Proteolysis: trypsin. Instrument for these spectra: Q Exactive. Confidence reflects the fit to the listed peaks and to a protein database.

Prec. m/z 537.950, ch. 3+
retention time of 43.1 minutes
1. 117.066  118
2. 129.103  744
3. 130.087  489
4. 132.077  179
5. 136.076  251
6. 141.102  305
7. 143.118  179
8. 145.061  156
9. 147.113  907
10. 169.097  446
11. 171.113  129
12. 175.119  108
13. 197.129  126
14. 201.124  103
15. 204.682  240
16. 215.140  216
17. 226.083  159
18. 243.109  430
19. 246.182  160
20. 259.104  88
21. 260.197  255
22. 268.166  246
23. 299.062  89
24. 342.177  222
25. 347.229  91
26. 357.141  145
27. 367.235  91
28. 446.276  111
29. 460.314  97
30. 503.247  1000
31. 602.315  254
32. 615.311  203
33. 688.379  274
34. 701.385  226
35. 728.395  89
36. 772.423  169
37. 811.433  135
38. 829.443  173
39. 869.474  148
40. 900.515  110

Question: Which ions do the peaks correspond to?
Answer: 117.066: int SG-CO, 129.103: y1-H2O+, 130.087: y1-NH3+, 141.102: int AP-CO, 143.118: int AV-CO, 145.061: int SG, 147.113: y1+, 169.097: int AP, 171.113: int AV, 197.129: int VP, 201.124: int VT, 226.083: b2-NH3+, 243.109: b2+, 268.166: int PAV, 342.177: b3+, 357.141: int PSGD, 367.235: int PAVV, 503.247: y5+, 602.315: y6+, 701.385: y7+, 772.423: y8+, 869.474: y9+

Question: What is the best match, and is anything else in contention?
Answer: NQVTAASAPAVVPSGDK
Certainty: 0.99
Next best: none